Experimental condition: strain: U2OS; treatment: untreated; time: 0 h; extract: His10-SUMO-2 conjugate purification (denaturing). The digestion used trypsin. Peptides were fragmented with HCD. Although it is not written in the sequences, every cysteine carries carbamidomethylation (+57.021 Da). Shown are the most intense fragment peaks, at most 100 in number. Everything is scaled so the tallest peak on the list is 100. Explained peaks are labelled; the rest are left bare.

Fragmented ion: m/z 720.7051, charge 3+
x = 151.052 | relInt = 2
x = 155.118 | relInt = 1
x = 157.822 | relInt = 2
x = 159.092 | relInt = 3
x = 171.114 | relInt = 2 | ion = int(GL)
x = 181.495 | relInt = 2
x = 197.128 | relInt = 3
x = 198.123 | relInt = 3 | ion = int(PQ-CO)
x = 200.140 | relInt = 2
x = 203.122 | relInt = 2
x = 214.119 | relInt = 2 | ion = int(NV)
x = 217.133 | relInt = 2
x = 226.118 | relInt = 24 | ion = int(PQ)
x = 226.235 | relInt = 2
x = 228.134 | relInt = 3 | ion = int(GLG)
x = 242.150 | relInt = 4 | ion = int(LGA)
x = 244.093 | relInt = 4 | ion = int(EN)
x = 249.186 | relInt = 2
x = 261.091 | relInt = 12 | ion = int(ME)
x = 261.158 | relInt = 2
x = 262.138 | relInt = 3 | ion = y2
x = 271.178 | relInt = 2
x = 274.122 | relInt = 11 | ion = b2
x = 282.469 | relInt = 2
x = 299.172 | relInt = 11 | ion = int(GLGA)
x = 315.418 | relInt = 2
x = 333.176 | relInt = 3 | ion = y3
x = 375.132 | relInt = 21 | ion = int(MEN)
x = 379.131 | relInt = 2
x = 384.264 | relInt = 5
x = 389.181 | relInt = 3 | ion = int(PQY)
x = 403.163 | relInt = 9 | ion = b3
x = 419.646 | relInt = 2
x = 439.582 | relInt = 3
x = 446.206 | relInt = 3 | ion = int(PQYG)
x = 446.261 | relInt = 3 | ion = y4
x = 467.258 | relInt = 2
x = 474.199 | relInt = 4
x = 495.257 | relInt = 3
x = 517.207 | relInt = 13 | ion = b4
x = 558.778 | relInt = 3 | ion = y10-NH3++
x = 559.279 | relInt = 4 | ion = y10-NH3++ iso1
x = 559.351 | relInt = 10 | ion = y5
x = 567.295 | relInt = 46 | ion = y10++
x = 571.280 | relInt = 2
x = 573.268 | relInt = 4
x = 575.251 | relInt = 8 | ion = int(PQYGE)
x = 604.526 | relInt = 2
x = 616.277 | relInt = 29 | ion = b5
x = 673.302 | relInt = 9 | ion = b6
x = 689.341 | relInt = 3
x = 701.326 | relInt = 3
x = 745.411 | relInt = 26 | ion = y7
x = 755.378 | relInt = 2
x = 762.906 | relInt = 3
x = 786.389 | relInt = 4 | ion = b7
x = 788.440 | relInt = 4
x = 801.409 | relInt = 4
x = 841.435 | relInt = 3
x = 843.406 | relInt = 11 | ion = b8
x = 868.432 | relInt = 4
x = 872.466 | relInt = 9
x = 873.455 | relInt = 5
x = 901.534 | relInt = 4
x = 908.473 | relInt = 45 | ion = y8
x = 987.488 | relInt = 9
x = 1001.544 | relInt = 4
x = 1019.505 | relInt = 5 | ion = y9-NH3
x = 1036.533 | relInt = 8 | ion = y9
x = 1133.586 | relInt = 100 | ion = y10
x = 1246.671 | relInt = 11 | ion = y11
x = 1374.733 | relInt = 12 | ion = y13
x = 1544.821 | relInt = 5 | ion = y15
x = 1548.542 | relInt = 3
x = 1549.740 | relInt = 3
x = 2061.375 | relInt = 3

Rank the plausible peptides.
[+43.0058]-VMENVGLGALPQYGELLADK, 99%

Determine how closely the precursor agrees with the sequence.
Calculation gives m/z 720.7050, hence an error of +0.1 ppm.